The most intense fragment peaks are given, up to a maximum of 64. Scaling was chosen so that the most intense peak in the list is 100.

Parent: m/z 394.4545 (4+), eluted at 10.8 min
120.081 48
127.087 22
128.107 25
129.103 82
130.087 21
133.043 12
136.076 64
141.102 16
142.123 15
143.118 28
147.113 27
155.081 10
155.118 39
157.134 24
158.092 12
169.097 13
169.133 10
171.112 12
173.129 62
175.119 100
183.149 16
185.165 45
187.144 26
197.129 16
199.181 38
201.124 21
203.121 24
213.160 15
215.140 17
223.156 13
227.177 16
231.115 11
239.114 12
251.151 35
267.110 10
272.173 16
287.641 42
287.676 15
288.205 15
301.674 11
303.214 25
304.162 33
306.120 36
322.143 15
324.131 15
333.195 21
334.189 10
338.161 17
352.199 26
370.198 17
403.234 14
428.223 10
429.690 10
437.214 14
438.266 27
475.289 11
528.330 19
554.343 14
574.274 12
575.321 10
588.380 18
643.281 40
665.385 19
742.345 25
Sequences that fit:
- LSGPDDDPLHKQPR, probability 90%
Modifications: none
Molecular formula: C67H107N21O23
Monoisotopic mass: 1573.7849 Da
Mass error: +2.6 ppm
Explained intensity: 20%
Cleavages seen: 6 of 13
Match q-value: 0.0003
From protein: Dipeptidyl peptidase 9 (DPP9, Q86TI2)
Species: Homo sapiens
What each peak is: y1-NH3 at 158.092; a2 at 173.129; y1 at 175.119; b2 at 201.124; y2 at 272.173; y5++ at 333.195; y7++ at 438.266; y4 at 528.330; y5 at 665.385

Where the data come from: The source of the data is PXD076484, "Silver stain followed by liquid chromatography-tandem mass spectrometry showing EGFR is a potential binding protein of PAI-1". The sample analysed here came from Homo sapiens. Proteolysis was carried out with trypsin. Acquired on Q Exactive Plus with HCD.